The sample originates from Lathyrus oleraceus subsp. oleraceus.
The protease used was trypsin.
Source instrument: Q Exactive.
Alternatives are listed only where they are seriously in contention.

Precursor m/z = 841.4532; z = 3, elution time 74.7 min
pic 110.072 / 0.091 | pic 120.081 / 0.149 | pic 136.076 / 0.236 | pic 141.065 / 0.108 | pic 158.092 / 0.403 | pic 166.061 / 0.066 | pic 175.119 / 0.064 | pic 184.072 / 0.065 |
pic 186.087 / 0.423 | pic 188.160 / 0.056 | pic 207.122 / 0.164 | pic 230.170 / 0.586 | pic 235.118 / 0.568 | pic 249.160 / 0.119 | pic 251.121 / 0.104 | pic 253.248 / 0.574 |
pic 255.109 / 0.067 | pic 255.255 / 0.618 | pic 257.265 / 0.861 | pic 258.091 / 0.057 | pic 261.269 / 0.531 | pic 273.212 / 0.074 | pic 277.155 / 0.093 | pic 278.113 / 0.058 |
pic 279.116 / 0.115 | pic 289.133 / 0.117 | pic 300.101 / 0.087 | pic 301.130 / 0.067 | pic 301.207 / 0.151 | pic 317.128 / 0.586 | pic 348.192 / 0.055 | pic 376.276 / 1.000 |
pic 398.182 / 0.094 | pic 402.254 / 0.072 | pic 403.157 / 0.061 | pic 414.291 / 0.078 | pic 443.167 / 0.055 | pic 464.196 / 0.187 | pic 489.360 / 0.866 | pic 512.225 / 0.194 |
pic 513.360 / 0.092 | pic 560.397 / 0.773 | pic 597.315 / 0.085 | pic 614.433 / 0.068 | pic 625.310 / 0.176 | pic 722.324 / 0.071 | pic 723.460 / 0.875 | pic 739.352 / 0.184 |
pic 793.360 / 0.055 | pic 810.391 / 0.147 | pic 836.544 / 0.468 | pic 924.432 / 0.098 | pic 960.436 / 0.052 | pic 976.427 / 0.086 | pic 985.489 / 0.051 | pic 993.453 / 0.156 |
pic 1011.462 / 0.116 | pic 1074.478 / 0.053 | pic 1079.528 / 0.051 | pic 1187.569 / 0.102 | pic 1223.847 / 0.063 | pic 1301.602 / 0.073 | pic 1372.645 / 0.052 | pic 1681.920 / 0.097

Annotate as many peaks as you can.
376.28: y1 +K[TMT6plex]; 489.36: y2 +L; 560.40: y3 +A; 723.46: y4 +Y; 836.54: y5 +I; 186.09: b2 +NA; 317.13: b3 +M; 464.20: b4 +F; 960.44: b8; 1074.48: b9 +N; 1187.57: b10 +L; 1301.60: b11 +N; 1372.65: b12 +A; 300.10: b3-NH3; 158.09: a2; 289.13: a3; 207.12: int(PH-CO); 235.12: int(PH); 249.16: int(IY-CO); 251.12: int(MF-CO); 277.16: int(IY); 278.11: int(YN); 279.12: int(MF); 301.13: int(HY); 348.19: int(IYA); 398.18: int(PHY); 512.23: int(PHYN); 625.31: int(PHYNL); 739.35: int(PHYNLN); 110.07: immonium H; 120.08: immonium F; 136.08: immonium Y; 230.17: tag ion

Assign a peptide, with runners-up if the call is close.
NAMFVPHYNLNANSIIYALK[TMT6plex], probability 99%

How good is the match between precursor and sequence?
The error is +0.9 ppm, given a calculated m/z of 841.4524.

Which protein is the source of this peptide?
Legumin A2 (LEGA2, P15838, Pisum sativum), residues 392 to 411; the same sequence is also encoded elsewhere (other genes: 4).